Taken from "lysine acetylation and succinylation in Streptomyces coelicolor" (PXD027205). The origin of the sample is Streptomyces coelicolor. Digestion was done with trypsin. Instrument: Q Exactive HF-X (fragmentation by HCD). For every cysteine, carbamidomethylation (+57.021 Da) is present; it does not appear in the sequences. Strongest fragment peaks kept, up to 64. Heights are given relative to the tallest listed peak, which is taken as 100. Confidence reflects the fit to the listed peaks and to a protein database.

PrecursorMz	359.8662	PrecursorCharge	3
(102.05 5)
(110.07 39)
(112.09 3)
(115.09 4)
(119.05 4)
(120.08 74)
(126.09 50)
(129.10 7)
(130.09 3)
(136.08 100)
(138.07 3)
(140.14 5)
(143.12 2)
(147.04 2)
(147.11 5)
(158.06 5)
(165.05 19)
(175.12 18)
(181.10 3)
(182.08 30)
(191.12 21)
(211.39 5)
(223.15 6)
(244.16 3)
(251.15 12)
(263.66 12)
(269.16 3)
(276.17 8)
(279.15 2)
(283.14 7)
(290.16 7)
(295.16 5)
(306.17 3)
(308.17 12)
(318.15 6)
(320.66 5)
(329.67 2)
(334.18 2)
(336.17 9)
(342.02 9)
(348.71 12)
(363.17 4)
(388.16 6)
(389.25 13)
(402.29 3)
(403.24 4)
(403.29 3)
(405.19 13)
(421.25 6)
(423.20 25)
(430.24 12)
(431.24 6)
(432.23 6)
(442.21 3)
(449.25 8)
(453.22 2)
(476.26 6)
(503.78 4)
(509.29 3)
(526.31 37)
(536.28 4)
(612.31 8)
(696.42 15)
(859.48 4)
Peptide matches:
1. AFYK[Acetyl]HLTR	0.99
PTMs: acetylation on K4
Elemental formula: C51H76N14O12
Theoretical neutral mass: 1076.5767 Da
Intensity explained: 65%
Bond coverage: 7 of 7
Source protein: FAD-binding protein (SCO6281, Q93S08)
Location: 402-409
Stretches of unproven order: none
Annotation: 110.07 (imm(H)); 112.09 (imm(R-NH3)); 120.08 (imm(F)); 126.09 (imm(K(ac)-NH3)); 136.08 (imm(Y)); 143.12 (imm(K(ac))); 175.12 (y1); 191.12 (a2); 223.15 (int. HL-CO); 251.15 (int. HL); 263.66 (y4^2); 276.17 (y2); 308.17 (int. K[Acetyl]H); 334.18 (int. YK[Acetyl]); 336.17 (b5-H2O^2); 348.71 (y5^2); 389.25 (y3); 421.25 (int. K[Acetyl]HL); 430.24 (y6^2); 503.78 (y7^2); 509.29 (y4-NH3); 526.31 (y4); 696.42 (y5); 859.48 (y6)